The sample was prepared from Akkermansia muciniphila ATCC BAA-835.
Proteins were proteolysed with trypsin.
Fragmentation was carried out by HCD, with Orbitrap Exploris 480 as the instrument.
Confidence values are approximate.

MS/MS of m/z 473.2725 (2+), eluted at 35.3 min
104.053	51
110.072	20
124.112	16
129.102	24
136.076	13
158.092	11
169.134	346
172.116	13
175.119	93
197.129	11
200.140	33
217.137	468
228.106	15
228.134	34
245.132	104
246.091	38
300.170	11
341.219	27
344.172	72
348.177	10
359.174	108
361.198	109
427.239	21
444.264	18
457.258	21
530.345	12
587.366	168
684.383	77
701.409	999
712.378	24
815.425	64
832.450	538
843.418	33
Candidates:
1. IMNLIWR	75%
2. LMNLIWR	20%
I/L variants: identical fragment masses.
What each peak is for the first candidate: imm. M at 104.053, y1-NH3 at 158.092, y1 at 175.119, int. NL-CO at 200.140, a2 at 217.137, int. NL at 228.134, b2 at 245.132, int. MN at 246.091, int. IW at 300.170, int. NLI at 341.219, y2-NH3 at 344.172, b3 at 359.174, y2 at 361.198, y3-NH3 at 457.258, y4 at 587.366, y5-NH3 at 684.383, y5 at 701.409, y6-NH3 at 815.425, y6 at 832.450